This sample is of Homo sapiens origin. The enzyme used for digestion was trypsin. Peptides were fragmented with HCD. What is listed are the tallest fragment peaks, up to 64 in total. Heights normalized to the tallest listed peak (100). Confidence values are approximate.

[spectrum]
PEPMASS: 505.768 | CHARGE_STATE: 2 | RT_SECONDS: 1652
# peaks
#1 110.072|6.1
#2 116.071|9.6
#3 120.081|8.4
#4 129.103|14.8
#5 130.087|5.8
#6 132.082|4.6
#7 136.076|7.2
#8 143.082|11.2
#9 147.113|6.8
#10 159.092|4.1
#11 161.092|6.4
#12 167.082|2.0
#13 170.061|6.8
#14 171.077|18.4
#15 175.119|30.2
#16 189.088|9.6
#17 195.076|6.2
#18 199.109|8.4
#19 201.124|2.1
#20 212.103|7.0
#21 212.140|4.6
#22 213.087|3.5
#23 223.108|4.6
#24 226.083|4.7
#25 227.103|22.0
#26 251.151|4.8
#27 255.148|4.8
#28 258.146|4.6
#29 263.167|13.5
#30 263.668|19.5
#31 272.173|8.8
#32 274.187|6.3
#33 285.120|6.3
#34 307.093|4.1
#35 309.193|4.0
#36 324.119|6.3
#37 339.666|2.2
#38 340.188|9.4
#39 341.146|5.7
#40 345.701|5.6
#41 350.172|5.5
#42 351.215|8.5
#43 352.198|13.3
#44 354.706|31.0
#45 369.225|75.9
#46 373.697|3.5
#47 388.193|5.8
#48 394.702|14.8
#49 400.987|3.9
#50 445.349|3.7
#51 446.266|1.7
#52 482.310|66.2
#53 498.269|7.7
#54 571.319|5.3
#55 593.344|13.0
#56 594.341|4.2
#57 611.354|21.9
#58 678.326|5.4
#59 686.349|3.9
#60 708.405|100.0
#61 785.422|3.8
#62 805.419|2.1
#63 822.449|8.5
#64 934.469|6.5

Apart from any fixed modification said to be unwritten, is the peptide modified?
None.

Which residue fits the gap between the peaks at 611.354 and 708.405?
They sit 97.051 apart, and that matches proline (P) (residue mass 97.053).

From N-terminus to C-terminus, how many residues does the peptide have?
It has 9 residues.

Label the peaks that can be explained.
y1 +R = 175.119 | y2 +P = 272.173 | y3 +P = 369.225 | y4 +L = 482.310 | y5 +E = 611.354 | y6 +P = 708.405 | y6++ = 354.706 | y7 +N = 822.449 | b2 +ST = 189.088 | y2-NH3 = 255.148 | y3-H2O = 351.215 | y3-NH3 = 352.198 | y5-H2O = 593.344 | y6-H2O++ = 345.701 | y7-NH3 = 805.419 | b2-H2O = 171.077 | b3-H2O = 285.120 | a2 = 161.092 | int PE-CO = 199.109 | int NP = 212.103 | int PE = 227.103 | int PEL = 340.188 | int NPE = 341.146

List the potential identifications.
STNPELPPR
Reliability: 99%
Alternatives: nothing close